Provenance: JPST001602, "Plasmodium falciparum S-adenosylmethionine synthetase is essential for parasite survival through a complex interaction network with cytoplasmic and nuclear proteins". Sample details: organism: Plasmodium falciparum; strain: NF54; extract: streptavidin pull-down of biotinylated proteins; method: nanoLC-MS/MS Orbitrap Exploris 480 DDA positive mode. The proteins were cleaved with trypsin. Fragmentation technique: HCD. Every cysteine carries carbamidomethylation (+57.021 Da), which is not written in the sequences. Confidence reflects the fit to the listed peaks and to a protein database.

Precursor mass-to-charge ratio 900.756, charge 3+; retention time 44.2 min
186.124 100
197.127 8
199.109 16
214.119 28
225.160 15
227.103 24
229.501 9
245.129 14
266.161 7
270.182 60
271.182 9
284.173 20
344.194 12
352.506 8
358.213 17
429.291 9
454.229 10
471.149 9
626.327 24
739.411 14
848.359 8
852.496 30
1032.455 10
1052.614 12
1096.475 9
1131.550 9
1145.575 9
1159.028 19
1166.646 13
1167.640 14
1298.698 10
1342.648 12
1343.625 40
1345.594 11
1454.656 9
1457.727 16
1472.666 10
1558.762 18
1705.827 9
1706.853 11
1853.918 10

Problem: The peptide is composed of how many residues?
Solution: It has 23 residues.

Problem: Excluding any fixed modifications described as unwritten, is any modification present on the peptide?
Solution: No modification to report.

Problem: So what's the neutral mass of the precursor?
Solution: M = (m/z − 1.00728) × 3 = 2699.246 Da.

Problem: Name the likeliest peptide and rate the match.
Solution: NVSDNGNFFFTCMNSILINDLHK
Posterior probability: 99%

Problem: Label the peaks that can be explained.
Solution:
| m/z | ion |
|---|---|
| 284.173 | y_2 |
| 626.327 | y_5 |
| 739.411 | y_6 |
| 852.496 | y_7 |
| 1052.614 | y_9 |
| 1166.646 | y_10 |
| 1457.727 | y_12 |
| 1558.762 | y_13 |
| 1705.827 | y_14 |
| 214.119 | b_2 |
| 848.359 | b_8 |
| 266.161 | y_2-H2O |
| 186.124 | a_2 |
| 1167.640 | y_10 isotope |

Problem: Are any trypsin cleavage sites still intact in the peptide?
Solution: No, none.